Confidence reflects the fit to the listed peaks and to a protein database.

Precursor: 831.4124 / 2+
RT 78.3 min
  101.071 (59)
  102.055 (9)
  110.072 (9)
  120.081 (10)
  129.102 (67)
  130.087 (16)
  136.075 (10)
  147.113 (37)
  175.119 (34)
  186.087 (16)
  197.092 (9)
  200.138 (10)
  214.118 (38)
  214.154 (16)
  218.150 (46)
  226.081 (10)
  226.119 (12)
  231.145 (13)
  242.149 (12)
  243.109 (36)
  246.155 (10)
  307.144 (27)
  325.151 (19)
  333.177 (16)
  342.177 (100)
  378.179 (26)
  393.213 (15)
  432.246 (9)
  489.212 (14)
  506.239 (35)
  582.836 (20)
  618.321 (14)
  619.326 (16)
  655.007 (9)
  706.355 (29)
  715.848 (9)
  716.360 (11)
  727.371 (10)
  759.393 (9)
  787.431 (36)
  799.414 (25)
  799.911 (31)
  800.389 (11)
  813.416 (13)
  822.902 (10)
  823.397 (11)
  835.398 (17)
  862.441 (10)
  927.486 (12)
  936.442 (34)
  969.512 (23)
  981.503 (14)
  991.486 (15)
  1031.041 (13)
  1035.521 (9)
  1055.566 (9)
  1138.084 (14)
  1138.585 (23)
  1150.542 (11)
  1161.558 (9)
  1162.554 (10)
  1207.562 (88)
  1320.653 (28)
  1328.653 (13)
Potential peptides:
1) VNQIGS[+27.9949]VTESIQAC[+57.0215]K (70%)
2) VNQIGS[+27.9949]VTESLQAC[+57.0215]K (20%)
Precursor neutral mass: 1660.810 Da
Ions assigned (first sequence): 147.11 [y1], 307.14 [y2], 378.18 [y3], 506.24 [y4], 619.33 [y5], 706.36 [y6], 835.40 [y7], 936.44 [y8], 1035.52 [y9], 1150.54 [y10], 1207.56 [y11], 1320.65 [y12], 214.12 [b2], 342.18 [b3], 129.10 [y1-H2O], 130.09 [y1-NH3], 489.21 [y4-NH3], 715.85 [y13-H2O++], 197.09 [b2-NH3], 325.15 [b3-NH3], 822.90 [parent-NH3++], 214.15 [int. QI-CO], 242.15 [int. QI], 243.11 [int. NQ], 101.07 [Imm-Q], 102.06 [Imm-E], 823.40 [parent-NH3++ isotope]

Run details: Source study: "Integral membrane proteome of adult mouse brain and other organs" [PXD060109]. The sample analysed here came from Mus musculus. The sample: genotype: wild type; material: skeletal muscle; extract: integral membrane fraction (carbonate-extracted); time: adult. The proteins were cleaved with trypsin.